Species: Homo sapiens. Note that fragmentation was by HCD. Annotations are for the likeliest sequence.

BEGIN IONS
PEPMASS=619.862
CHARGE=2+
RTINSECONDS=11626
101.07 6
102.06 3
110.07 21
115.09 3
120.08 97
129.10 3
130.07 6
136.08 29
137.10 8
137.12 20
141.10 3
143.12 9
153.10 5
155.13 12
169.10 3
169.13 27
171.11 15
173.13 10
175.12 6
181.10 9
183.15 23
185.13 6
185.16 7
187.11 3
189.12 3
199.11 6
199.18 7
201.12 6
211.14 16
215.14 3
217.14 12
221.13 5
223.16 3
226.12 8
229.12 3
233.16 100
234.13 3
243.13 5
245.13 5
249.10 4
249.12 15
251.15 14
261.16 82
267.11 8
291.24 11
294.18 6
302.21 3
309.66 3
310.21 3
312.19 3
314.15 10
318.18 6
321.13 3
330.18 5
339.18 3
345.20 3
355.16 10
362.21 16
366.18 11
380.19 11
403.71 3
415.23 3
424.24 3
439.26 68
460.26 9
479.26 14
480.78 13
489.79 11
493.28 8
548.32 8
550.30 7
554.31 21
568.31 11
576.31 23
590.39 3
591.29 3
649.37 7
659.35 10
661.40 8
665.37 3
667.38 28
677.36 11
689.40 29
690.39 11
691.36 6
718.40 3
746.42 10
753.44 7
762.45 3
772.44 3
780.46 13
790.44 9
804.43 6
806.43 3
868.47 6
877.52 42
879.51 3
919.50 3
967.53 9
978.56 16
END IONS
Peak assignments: [(189.12, "y2"), (302.21, "y3"), (439.26, "y4"), (568.31, "y5"), (667.38, "y6"), (780.46, "y7"), (877.52, "y8"), (978.56, "y9"), (489.79, "y9++"), (261.16, "b2"), (362.21, "b3"), (554.31, "b10++"), (171.11, "y2-H2O"), (550.30, "y5-H2O"), (649.37, "y6-H2O"), (762.45, "y7-H2O"), (480.78, "y9-H2O++"), (919.50, "b8-H2O"), (460.26, "b8-H2O++"), (233.16, "a2"), (181.10, "internal TP-H2O"), (183.15, "internal PI-CO"), (199.11, "internal TP"), (201.12, "internal VE-CO"), (211.14, "internal PI"), (221.13, "internal FT-CO"), (223.16, "internal HL-CO"), (229.12, "internal VE"), (249.10, "internal EH-H2O"), (249.12, "internal FT"), (251.15, "internal HL"), (267.11, "internal EH"), (294.18, "internal TPI-H2O"), (310.21, "internal PIV"), (312.19, "internal TPI"), (366.18, "internal VEH"), (380.19, "internal EHL"), (479.26, "internal IVEH"), (576.31, "internal PIVEH"), (689.40, "internal PIVEHL"), (102.06, "immonium E"), (110.07, "immonium H"), (120.08, "immonium F")]
Best match: IFTPIVEHLGL (confidence 99%)
PTMs: none
Molecular formula: C60H95N13O15
Calculated mass: 1237.7071 Da
Bond coverage: 9 of 10
Organism: Homo sapiens
Stretches of unproven order: I1-F2